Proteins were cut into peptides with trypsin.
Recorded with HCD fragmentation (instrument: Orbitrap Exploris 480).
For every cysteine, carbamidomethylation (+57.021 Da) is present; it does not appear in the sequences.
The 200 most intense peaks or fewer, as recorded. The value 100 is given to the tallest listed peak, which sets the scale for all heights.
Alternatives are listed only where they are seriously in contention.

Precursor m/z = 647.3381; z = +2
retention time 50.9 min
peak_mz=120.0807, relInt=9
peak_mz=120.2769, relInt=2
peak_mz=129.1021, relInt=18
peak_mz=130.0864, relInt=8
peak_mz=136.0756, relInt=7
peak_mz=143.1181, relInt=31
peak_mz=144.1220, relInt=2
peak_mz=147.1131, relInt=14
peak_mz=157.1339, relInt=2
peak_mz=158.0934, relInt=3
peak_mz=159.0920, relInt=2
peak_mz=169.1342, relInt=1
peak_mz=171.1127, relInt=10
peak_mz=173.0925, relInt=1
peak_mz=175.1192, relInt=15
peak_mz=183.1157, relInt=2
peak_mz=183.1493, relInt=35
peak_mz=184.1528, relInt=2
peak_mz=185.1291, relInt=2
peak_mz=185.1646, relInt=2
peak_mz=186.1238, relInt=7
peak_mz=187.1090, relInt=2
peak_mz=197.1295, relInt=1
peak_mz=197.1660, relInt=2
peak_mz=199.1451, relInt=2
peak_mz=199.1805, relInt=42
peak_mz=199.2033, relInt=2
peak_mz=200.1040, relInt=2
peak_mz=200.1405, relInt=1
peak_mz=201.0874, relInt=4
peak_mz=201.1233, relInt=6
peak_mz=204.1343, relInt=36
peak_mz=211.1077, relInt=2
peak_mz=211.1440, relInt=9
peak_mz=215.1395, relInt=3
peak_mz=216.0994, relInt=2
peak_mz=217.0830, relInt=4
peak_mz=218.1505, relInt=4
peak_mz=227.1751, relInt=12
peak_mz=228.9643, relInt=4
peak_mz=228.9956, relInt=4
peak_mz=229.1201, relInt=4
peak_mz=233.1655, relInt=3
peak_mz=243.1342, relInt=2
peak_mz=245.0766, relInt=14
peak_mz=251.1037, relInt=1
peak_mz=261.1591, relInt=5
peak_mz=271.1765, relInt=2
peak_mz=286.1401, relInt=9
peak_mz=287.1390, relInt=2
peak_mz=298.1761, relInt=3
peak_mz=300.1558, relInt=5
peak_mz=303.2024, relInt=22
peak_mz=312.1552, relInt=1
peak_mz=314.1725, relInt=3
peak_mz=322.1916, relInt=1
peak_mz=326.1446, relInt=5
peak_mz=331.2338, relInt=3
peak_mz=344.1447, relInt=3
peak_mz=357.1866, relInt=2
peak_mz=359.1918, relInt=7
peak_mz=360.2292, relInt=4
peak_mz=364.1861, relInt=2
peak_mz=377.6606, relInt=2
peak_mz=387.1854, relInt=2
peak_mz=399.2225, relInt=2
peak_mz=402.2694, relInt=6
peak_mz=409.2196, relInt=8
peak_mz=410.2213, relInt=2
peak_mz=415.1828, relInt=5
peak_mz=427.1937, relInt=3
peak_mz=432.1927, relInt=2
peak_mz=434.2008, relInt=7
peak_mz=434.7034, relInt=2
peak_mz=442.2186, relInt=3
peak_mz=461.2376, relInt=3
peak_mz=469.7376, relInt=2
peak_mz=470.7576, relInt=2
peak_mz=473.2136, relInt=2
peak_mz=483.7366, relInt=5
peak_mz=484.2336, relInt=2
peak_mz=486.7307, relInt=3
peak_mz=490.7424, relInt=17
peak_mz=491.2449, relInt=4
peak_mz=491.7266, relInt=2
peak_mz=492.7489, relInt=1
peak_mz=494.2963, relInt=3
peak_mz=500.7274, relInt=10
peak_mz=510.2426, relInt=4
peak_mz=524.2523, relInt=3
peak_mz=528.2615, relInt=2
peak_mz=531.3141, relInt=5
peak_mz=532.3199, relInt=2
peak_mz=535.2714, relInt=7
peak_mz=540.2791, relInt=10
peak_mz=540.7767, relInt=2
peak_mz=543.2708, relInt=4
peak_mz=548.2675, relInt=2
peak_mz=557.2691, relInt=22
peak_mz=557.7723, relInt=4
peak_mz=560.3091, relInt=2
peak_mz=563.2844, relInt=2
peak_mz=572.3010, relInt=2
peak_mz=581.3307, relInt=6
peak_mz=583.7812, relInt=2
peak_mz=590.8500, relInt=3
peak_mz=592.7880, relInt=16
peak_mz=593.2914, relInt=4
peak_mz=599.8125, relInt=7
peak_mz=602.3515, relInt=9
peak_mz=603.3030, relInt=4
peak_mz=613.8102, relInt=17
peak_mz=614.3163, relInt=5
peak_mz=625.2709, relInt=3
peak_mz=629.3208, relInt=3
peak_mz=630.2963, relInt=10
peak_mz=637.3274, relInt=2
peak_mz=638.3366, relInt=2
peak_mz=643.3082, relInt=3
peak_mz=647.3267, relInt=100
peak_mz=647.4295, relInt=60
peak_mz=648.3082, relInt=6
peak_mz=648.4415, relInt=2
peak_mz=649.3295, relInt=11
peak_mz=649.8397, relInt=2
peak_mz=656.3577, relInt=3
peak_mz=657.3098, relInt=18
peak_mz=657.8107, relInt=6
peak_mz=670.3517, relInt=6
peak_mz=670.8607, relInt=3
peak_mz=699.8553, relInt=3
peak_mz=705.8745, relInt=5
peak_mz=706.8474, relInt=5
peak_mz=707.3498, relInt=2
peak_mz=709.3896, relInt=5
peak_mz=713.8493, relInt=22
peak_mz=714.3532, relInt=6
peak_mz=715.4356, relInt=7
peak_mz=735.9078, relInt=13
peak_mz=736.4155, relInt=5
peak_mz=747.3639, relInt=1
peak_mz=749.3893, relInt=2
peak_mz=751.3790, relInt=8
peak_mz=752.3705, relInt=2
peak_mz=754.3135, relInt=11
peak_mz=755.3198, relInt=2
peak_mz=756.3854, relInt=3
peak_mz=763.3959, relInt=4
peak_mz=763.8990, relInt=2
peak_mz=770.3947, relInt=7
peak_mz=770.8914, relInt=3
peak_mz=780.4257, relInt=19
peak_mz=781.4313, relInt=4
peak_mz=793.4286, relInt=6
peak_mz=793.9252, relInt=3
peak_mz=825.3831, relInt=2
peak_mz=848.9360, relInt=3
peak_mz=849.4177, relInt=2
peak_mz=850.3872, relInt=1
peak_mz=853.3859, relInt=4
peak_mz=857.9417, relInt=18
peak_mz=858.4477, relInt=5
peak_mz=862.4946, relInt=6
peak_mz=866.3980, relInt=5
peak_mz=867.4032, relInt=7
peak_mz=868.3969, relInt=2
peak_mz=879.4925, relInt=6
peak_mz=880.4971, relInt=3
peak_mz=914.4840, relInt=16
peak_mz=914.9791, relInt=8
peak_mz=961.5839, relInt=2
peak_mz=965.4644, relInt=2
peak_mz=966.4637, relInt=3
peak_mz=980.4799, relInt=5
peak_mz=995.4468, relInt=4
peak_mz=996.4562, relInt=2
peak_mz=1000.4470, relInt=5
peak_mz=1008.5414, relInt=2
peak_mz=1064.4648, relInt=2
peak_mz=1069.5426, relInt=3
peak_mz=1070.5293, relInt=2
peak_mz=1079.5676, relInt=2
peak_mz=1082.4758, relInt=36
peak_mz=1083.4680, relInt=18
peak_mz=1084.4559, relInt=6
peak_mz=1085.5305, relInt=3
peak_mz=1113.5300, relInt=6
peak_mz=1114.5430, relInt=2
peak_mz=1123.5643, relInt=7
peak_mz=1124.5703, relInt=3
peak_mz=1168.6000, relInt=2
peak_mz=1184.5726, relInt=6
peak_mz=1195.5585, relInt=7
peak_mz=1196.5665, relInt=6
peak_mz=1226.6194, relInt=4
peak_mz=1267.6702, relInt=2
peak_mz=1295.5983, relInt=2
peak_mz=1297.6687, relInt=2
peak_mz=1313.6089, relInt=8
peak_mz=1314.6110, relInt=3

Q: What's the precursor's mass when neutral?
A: With 1.00728 as the proton mass, (m/z − 1.00728) × 2 = 1292.662 Da.

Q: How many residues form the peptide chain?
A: The peptide has 12 residues.

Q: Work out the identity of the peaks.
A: [(147.1131, "y1 +K"), (218.1505, "y2 +A"), (331.2338, "y3 +L"), (494.2963, "y4 +Y"), (581.3307, "y5 +S"), (709.3896, "y6 +Q"), (780.4257, "y7 +A"), (879.4925, "y8 +V"), (1008.5414, "y9 +E"), (1123.5643, "y10 +D"), (171.1127, "b2 +GI"), (286.1401, "b3 +D"), (415.1828, "b4 +E"), (129.1021, "y1-H2O"), (130.0864, "y1-NH3"), (200.1405, "y2-H2O"), (201.1233, "y2-NH3"), (763.3959, "y7-NH3"), (143.1181, "a2"), (387.1854, "a4"), (136.0756, "Imm-Y"), (144.1220, "a2 13C"), (781.4313, "y7 13C"), (880.4971, "y8 13C"), (1124.5703, "y10 13C")]

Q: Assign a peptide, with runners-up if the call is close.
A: GIDEVAQSYLAK 99%
Apparently also in the isolation window: ILEDTRHDVFLAEVVGK (3+), giving y2 204.1343, b2 227.1751, y3 303.2024, y4 402.2694, y5 531.3141, y6 602.3515, y7 715.4356, b8 980.4799, b10 1226.6194